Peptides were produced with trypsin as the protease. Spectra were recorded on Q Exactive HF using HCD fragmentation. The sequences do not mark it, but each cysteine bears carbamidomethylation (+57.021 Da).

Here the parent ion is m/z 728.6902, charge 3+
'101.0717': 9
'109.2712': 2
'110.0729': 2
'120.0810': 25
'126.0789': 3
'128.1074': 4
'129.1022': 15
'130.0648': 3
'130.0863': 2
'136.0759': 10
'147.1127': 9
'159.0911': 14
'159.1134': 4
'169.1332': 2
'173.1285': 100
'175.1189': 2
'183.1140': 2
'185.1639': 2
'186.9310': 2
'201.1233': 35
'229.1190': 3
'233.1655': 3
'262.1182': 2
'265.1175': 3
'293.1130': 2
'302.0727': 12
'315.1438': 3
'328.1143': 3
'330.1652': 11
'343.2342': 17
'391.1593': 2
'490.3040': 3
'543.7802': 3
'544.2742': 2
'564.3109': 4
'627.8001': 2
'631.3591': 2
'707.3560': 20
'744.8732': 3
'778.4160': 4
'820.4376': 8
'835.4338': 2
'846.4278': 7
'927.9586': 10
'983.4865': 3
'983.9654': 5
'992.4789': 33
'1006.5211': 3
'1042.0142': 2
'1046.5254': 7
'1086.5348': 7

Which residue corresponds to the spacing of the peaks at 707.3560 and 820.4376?
A residue mass of 113.0841, that of leucine or isoleucine (L/I), matches the observed gap of 113.0816.

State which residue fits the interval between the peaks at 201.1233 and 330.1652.
Here the gap is 129.0419, a match for glutamate (E) with its residue mass of 129.0426.

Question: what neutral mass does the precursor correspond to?
The neutral mass is 2183.049 Da, from (m/z − 1.00728) × 3.

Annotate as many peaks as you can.
147.1127 = y1 +K; 343.2342 = y3 +PV; 490.3040 = y4 +F; 707.3560 = y6 +GC; 820.4376 = y7 +I; 1006.5211 = y8 +W; 846.4278 = y13^2+; 927.9586 = y14^2+ +Y; 992.4789 = y15^2+ +E; 1042.0142 = y16^2+ +V; 201.1233 = b2 +TV; 330.1652 = b3 +E; 129.1022 = y1-H2O; 130.0863 = y1-NH3; 744.8732 = y12-NH3^2+; 983.4865 = y15-H2O^2+; 983.9654 = y15-NH3^2+; 183.1140 = b2-H2O; 173.1285 = a2; 229.1190 = int(VE); 265.1175 = int(EY-CO); 293.1130 = int(EY); 315.1438 = int(WQ); 101.0717 = immonium Q; 120.0810 = immonium F; 136.0759 = immonium Y; 159.0911 = immonium W

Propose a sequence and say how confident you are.
TVEYWQQDKWIGCFPVK
Assignment confidence: 99%

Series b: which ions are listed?
b2 and b3.

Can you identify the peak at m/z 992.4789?
The m/z 992.4789 peak is y15^2+, meaning the last 15 residues (EYWQQDKWIGCFPVK), charge 2+.

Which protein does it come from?
YTH domain-containing protein ECT3 (ECT3, F4K1Z0), residues 336 to 352; number of other genes with the same peptide: 4.

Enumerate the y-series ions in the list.
y1, y3, y4, y6, y7, y8, y13, y14, y15 and y16.